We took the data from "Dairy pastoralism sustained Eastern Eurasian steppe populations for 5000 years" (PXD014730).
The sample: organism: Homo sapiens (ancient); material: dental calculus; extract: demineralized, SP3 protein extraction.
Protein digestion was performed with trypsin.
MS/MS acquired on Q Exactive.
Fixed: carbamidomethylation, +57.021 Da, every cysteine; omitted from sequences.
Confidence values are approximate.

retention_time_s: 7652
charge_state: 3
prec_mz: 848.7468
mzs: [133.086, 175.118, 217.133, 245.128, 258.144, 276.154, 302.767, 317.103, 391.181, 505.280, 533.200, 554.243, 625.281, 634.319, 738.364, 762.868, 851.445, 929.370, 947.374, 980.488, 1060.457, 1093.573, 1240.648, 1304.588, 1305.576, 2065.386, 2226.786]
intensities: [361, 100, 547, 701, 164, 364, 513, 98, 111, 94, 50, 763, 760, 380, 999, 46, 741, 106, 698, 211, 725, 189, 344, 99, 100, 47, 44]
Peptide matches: {"VGSECVAEDIPFFLEILAYDEK": 0.99}
Formula: C116H174N24O38S | Mass error: +1.7 ppm | Explained intensity: 86% | Cleavages seen: 12 of 21 | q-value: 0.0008 | Residues whose order the peaks leave open: V1-C5, V6-D9, P11-F12, E21-K22
Marked peaks:
* 738.36 = y6
* 554.24 = y4
* 625.28 = y5
* 851.45 = y7
* 1060.46 = b10
* 245.13 = int PF
* 947.37 = b9
* 217.13 = int PF-CO
* 634.32 = int PFFLE
* 276.15 = y2
* 1240.65 = y10
* 980.49 = y8
* 1093.57 = y9
* 258.14 = y2-H2O
* 391.18 = y3
* 929.37 = b9-H2O
* 1304.59 = b12
* 505.28 = int IPFF
* 533.20 = b5